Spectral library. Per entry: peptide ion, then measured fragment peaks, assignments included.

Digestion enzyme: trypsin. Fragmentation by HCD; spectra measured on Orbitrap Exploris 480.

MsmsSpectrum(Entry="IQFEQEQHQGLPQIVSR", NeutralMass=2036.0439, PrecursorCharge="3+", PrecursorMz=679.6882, mz=[110.071, 120.081, 131.118, 175.119, 208.096, 214.154, 225.123, 226.117, 231.112, 240.098, 242.149, 248.139, 249.123, 258.108, 259.108, 262.151, 266.125, 276.134, 277.118, 339.203, 350.210, 361.218, 389.217, 405.176, 474.302, 534.218, 567.821, 602.361, 622.846, 635.990, 662.274, 682.387, 696.371, 699.413, 751.396, 751.891, 760.401, 771.340, 799.335, 812.497, 815.916, 816.432, 824.921, 869.518, 889.452, 889.944, 898.456, 927.393, 945.461, 953.481, 953.974, 962.481, 980.551, 984.414, 997.576, 1038.426, 1069.503, 1095.445, 1097.499, 1134.634, 1208.530, 1225.559, 1262.696, 1391.734], rel_int=[10, 7, 46, 9, 9, 5, 20, 5, 5, 4, 54, 5, 3, 8, 4, 13, 5, 3, 5, 3, 18, 12, 4, 6, 10, 5, 14, 8, 6, 6, 5, 3, 4, 100, 6, 12, 10, 5, 10, 8, 7, 5, 14, 48, 5, 13, 76, 11, 5, 6, 23, 5, 6, 7, 32, 3, 5, 6, 16, 26, 7, 4, 8, 4], ion=["immonium H", "immonium F", "", "y1", "", "a2", "b2-NH3", "internal-PQ", "", "internal-EQ-H2O", "b2", "internal-QF-CO", "internal-FE-CO", "internal-EQ", "internal-FE-H2O", "y2", "internal-QH", "internal-QF", "internal-FE", "internal-LPQ", "y6(2+)", "y3", "b3", "internal-QFE", "y4", "internal-FEQE", "y10(2+)", "y5", "y11-H2O(2+)", "", "", "y6-NH3", "y12(2+)", "y6", "y13-H2O(2+)", "y13-NH3(2+)", "y13(2+)", "", "", "y7", "y14-H2O(2+)", "", "y14(2+)", "y8", "y15-H2O(2+)", "y15-NH3(2+)", "y15(2+)", "", "", "y16-H2O(2+)", "y16-NH3(2+)", "y16(2+)", "y9-NH3", "", "y9", "", "", "", "", "y10", "b10-NH3", "b10", "y11", "y12"])
Confidence: near certain, 99%